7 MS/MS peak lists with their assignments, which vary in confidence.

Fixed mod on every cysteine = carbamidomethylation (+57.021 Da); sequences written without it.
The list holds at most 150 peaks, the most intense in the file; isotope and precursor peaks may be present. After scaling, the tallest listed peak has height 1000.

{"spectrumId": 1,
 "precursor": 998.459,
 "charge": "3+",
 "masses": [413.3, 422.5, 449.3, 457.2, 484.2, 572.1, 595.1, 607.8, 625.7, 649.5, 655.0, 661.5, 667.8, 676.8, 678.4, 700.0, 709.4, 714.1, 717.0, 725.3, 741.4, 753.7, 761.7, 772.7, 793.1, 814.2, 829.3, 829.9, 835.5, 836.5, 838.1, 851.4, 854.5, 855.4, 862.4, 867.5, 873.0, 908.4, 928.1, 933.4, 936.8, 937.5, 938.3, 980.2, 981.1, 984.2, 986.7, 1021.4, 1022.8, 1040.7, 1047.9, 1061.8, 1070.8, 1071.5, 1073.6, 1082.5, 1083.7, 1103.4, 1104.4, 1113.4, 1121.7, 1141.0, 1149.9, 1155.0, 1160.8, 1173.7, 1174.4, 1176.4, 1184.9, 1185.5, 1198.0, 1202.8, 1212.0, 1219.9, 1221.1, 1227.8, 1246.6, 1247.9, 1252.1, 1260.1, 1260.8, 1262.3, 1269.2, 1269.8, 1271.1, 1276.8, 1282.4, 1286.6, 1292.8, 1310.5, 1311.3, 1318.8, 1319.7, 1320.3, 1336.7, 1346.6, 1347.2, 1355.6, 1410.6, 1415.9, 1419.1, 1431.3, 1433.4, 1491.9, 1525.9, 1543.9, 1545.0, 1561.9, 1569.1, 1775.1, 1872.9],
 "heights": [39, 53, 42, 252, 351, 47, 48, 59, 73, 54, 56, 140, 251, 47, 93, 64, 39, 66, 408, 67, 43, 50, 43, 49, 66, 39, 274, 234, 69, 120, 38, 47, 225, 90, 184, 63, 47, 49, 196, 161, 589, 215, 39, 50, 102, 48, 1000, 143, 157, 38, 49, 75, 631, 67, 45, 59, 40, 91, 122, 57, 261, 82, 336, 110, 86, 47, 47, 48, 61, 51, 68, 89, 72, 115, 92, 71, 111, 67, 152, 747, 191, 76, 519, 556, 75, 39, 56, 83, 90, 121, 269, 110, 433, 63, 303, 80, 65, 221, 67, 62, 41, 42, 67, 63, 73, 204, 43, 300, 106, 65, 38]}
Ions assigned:
y4 484.2
y6 709.4
y8 933.4
y13++ 717.0
y15++ 829.3
y17++ 908.4
y18 1872.9
y18++ 936.8
y19++ 986.7
y21++ 1070.8
y23++ 1149.9
y26++ 1269.2
y27++ 1319.7
b5 457.2
b10 854.5
b13 1121.7
b16 1336.7
b18 1561.9
y8-H3PO4 835.5
y13-H3PO4++ 667.8
y18-H2O++ 928.1
y26-H2O++ 1260.1
b8-H2O 678.4
b10-H2O 836.5
b18-H2O 1543.9
b27-H2O++ 1246.6
y28++ or y29-H3PO4++ 1355.6
b10 isotope 855.4
b18-H2O isotope 1545.0
Candidates:
1. GQVATPAAGTPAVGGTPQPGSEEGS[+79.9663]PQPPDR - 95%
Backbone bonds with an ion: 12 of 30
Stretches of unproven order: G1-A4, P6-A8, G9-T10, P11-A12, G15-T16, P17-Q18, P19-E23, G24-S25, P26-Q27, P28-R31

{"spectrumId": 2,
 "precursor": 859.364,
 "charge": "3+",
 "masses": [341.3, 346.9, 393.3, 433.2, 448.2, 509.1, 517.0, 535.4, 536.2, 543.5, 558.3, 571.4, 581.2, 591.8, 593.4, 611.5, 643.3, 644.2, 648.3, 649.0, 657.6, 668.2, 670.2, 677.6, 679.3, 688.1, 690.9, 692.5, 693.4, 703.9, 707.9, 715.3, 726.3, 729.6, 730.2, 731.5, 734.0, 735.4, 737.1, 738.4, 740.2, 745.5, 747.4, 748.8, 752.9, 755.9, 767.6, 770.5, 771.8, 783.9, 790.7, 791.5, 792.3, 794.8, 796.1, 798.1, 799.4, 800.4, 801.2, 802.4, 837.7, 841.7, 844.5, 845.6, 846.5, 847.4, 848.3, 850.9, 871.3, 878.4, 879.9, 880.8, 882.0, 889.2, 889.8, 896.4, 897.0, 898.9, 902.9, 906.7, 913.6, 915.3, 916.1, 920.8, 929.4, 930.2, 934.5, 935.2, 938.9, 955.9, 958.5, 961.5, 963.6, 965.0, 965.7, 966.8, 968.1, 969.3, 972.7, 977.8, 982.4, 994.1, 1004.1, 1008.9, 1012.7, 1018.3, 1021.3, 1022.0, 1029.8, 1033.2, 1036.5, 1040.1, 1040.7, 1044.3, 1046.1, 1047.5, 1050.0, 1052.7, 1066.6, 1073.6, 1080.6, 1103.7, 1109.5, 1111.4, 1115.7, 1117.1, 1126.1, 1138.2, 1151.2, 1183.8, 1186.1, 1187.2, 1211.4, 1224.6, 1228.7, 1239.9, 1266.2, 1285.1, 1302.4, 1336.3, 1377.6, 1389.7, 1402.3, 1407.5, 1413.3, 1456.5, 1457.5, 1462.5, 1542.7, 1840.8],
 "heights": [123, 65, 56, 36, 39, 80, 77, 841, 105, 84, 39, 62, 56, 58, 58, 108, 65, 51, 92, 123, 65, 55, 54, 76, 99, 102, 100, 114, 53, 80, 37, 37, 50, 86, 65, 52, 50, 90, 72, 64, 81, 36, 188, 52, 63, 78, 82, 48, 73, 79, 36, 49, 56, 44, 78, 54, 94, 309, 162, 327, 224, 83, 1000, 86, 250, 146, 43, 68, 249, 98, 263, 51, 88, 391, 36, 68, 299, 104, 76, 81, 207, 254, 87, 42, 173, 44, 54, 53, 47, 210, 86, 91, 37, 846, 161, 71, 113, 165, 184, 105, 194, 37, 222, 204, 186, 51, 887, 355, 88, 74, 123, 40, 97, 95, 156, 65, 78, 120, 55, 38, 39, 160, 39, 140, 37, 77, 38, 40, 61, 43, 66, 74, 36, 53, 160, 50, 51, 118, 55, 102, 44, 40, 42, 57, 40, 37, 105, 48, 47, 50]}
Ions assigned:
y3 341.3
y5 535.4
y6 648.3
y15++ 844.5
y16++ 879.9
y17++ 915.3
y18++ 1008.9
y19++ 1044.3
b6 433.2
b9 747.4
b11 889.2
b15++ 692.5
b17++ 800.4
b19++ 929.4
b20++ 965.0
y17-H2O++ 906.7
b15-H3PO4++ 643.3
b20-H2O++ 955.9
b21-H3PO4++ 972.7
a12 958.5
b21++ or b22-H3PO4++ 1021.3
y5 isotope 536.2
Candidates:
1. GSGSGSGAWAAPS[+79.9663]DDSEEEALPPPPK - 70%
2. GSGSGSGAWAAPSDDS[+79.9663]EEEALPPPPK - 15%
These differ only in where the modification sits.

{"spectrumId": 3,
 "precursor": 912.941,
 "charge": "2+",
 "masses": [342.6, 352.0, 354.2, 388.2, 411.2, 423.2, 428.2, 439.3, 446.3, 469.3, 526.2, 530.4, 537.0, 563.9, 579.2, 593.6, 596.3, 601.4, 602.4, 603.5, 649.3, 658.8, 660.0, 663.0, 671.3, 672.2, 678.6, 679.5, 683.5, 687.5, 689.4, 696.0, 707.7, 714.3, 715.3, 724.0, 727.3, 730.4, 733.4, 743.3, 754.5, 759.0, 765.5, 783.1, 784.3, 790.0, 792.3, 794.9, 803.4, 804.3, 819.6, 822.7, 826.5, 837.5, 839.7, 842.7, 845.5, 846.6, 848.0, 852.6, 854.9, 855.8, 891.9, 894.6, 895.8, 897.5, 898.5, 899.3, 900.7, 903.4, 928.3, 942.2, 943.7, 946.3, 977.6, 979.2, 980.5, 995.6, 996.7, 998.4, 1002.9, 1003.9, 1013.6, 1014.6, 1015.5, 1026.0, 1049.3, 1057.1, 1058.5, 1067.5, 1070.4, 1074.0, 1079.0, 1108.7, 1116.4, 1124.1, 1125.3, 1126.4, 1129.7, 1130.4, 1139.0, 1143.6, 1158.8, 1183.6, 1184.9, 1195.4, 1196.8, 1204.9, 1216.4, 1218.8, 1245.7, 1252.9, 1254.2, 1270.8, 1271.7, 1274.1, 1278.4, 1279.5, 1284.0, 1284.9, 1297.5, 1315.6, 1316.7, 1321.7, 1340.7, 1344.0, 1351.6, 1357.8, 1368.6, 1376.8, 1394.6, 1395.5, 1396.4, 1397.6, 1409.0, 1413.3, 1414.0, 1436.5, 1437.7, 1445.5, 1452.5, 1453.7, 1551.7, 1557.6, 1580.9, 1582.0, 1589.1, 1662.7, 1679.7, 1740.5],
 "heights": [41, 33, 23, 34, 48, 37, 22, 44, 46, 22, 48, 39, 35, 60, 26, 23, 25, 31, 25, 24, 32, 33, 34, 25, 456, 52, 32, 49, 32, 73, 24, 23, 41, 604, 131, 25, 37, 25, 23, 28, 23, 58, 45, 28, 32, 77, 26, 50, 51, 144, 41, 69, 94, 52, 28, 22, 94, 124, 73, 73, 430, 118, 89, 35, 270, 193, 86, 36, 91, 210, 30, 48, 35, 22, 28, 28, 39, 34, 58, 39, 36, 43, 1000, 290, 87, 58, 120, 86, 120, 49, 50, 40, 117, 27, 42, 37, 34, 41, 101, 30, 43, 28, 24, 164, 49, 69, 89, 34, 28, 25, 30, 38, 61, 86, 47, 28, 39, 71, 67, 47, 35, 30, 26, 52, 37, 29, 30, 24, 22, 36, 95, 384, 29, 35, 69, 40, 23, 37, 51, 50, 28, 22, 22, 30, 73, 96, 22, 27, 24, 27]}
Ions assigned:
y4 388.2
y7 687.5
y9 845.5
y11 1013.6
y13 1183.6
y14 1270.8
b11 980.5
b12 1067.5
b16 1437.7
y11-H2O 995.6
y12-H2O 1108.7
y15-NH3 1340.7
b8-H3PO4 601.4
b9-H3PO4 714.3
b12-H2O 1049.3
b19-H3PO4 1580.9
a8 671.3
b9-H3PO4 isotope 715.3
y11 isotope 1014.6
y14 isotope 1271.7
Candidates:
1. S[+79.9663]GGVSSSGLPASADALLGAK - 90%
2. SGGVS[+79.9663]SSGLPASADALLGAK - 5%
These differ only in where the modification sits.
Backbone bonds with an ion: 7 of 19
Stretches of unproven order: S1-S6, G8-L9, P10-A11, D14-L16, L17-K20

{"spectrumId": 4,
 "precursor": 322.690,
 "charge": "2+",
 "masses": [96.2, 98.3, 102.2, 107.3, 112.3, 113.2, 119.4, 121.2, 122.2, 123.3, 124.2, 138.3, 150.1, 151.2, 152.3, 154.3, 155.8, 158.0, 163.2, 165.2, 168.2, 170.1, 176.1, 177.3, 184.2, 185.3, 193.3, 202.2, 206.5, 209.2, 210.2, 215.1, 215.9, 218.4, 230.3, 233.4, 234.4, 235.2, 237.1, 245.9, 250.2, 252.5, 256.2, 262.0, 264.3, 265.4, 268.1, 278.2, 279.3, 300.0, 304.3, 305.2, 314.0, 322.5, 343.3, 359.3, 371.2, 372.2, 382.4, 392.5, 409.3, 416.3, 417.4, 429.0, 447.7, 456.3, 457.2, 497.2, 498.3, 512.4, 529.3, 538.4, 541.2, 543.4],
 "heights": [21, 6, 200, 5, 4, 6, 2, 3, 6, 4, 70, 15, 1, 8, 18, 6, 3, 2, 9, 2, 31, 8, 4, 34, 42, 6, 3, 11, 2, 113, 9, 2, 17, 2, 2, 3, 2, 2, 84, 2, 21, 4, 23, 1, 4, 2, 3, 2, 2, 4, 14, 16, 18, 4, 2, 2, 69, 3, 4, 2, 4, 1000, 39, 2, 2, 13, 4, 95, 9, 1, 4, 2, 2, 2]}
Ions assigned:
b3 256.2
y4-H2O 371.2
y4-H2O isotope 372.2
Candidates:
1. TPGKGGK - 60%
2. other - 40%

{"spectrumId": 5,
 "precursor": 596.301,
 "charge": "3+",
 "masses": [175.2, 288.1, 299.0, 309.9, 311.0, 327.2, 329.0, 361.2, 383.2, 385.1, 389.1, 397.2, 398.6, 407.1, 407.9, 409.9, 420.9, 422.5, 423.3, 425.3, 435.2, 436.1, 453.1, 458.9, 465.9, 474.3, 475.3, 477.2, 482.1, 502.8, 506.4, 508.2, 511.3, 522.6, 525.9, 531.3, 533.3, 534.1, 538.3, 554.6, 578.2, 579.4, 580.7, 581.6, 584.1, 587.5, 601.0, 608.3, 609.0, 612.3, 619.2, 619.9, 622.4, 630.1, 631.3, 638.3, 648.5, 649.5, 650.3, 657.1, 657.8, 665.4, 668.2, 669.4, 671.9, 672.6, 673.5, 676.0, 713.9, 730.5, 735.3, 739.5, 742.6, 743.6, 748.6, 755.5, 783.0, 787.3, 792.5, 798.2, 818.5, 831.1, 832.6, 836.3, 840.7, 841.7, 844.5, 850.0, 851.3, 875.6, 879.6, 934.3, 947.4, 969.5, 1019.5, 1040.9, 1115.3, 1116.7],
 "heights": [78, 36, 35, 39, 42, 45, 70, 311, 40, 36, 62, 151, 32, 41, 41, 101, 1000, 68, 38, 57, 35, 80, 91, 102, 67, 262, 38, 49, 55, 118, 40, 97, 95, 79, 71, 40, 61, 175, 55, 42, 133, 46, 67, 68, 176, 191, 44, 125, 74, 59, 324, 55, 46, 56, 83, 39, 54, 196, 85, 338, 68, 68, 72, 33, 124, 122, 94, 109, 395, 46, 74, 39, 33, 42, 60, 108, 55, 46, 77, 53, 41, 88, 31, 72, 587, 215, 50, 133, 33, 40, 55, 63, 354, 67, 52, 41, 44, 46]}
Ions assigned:
y1 175.2
y2 361.2
y3 474.3
y5 672.6
y7 840.7
y7++ 420.9
y8 969.5
y11++ 619.2
y14++ 739.5
b4 407.1
b9++ 409.9
b10 947.4
b14++ 657.1
b15++ 713.9
b4-H2O 389.1
b10-H3PO4++ 425.3
y3 isotope 475.3
y7 isotope 841.7
Candidates:
1. AAS[+79.9663]PGSPVAEPAVVLWR - 90%
2. AASPGS[+79.9663]PVAEPAVVLWR - 10%
These differ only in where the modification sits.
Backbone bonds with an ion: 9 of 16
Stretches of unproven order: A1-S3, G5-S6, P7-A9, P11-A12

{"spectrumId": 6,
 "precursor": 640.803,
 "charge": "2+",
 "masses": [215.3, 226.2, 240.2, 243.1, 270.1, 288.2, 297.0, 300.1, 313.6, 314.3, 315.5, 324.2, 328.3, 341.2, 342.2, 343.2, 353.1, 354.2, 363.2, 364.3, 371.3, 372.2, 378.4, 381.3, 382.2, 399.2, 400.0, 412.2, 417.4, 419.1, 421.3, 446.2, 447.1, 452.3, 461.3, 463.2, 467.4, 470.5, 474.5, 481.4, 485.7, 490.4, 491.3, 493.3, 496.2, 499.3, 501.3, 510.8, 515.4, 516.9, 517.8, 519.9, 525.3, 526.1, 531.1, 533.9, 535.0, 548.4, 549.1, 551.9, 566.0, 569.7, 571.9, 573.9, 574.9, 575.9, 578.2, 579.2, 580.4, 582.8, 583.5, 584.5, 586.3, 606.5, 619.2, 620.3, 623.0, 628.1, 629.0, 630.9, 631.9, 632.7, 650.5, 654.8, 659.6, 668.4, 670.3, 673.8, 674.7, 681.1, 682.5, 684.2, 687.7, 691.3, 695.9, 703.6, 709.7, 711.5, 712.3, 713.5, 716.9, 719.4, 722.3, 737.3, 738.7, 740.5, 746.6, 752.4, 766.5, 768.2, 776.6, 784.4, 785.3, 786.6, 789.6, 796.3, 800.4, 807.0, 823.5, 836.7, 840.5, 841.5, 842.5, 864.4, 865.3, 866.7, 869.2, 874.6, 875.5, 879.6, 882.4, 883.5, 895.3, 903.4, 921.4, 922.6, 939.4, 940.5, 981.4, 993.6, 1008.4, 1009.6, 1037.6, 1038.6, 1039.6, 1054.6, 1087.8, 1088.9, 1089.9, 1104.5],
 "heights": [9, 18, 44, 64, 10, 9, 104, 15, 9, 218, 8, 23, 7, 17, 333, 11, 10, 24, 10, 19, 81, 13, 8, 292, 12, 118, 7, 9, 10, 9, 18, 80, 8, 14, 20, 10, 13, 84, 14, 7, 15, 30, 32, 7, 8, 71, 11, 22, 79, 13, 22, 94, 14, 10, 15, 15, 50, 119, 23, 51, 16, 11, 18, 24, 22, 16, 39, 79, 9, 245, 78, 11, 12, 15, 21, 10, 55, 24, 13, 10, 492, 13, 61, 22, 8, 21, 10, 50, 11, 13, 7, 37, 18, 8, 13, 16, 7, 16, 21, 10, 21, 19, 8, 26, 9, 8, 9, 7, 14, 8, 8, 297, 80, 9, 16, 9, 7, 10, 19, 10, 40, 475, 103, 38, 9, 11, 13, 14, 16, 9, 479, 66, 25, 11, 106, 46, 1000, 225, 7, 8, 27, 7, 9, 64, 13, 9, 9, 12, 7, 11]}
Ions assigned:
y4 446.2
y6 684.2
y7 785.3
y8 882.4
y9 939.4
y9++ 470.5
y10 1038.6
y10++ 519.9
y11++ 548.4
b4 243.1
b5 342.2
b6 399.2
b9 668.4
y5-H3PO4 515.4
y8-H3PO4 784.4
y9-H3PO4 841.5
y9-H2O 921.4
y11-H3PO4++ 499.3
b5-H2O 324.2
b6-H2O 381.3
b8-H2O 579.2
b10-H3PO4 737.3
b12-H3PO4 895.3
b13-H3PO4 1008.4
a5 314.3
y3-H2O or a6 371.3
parent-H2O++ 631.9
b6-H2O isotope 382.2
b6 isotope 400.0
y4 isotope 447.1
b8-H2O isotope 580.4
y9-H3PO4 isotope 842.5
y8 isotope 883.5
y9-H2O isotope 922.6
b13-H3PO4 isotope 1009.6
y10 isotope 1039.6
Candidates:
1. GGAGVGPTAS[+79.9663]GTLR - 95%
Backbone bonds with an ion: 8 of 13
Stretches of unproven order: G1-A3, G11-R14

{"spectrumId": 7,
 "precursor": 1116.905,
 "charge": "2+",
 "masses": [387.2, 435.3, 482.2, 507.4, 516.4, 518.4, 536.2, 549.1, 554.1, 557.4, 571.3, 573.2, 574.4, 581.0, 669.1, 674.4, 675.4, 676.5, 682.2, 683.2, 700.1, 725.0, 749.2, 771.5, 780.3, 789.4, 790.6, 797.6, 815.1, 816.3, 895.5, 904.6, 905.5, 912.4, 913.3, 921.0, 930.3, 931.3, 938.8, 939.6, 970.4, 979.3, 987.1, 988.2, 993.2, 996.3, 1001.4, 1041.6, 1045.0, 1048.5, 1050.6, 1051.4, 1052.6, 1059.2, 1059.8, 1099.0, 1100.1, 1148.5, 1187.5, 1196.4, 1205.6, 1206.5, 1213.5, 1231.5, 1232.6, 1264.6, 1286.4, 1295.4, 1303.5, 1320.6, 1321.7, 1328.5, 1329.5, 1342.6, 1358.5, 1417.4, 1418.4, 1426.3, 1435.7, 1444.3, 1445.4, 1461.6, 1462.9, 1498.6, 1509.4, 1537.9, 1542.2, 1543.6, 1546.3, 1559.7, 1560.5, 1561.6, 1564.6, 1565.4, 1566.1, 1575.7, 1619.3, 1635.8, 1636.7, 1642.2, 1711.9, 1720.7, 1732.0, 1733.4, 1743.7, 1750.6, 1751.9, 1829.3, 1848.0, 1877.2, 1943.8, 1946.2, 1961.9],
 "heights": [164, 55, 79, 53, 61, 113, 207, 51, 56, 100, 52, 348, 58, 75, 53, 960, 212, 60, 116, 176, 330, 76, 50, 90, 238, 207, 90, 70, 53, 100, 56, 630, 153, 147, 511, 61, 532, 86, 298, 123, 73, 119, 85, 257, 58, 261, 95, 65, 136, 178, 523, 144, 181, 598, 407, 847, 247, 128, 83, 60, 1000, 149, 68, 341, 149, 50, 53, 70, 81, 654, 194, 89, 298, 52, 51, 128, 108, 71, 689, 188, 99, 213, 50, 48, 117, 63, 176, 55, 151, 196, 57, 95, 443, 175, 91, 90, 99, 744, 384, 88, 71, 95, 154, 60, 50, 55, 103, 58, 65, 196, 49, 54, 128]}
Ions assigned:
y3 387.2
y4 516.4
y5 573.2
y6 674.4
y7 789.4
y8 904.6
y10 1148.5
y11 1205.6
y12 1320.6
y13 1435.7
y14 1564.6
y15 1635.8
y16 1750.6
y18++ 988.2
y19++ 1045.0
b7 669.1
b9 913.3
b13 1329.5
b14 1444.3
y7-H2O 771.5
y9-H2O 1001.4
y12-NH3 1303.5
b7-H3PO4 571.3
b8-H2O 780.3
b10-H3PO4 930.3
b12-H2O 1196.4
b13-H3PO4 1231.5
b14-H2O 1426.3
b15-H3PO4 1461.6
y5 isotope 574.4
y6 isotope 675.4
y7 isotope 790.6
y8 isotope 905.5
b10-H3PO4 isotope 931.3
y11 isotope 1206.5
b13-H3PO4 isotope 1232.6
y12 isotope 1321.7
b14 isotope 1445.4
y14 isotope 1565.4
y15 isotope 1636.7
Candidates:
1. GSNGS[+79.9663]DAEDDGEDDDTGEVLR - 85%
2. GS[+79.9663]NGSDAEDDGEDDDTGEVLR - 10%
These differ only in where the modification sits.
Backbone bonds with an ion: 15 of 20
Stretches of unproven order: G1-S2, G4-S5, E12-D13, V19-R21

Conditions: The proteins had been digested by trypsin. Recorded on LTQ Orbitrap. Low-resolution MS/MS; allow 0.5 m/z on fragment masses.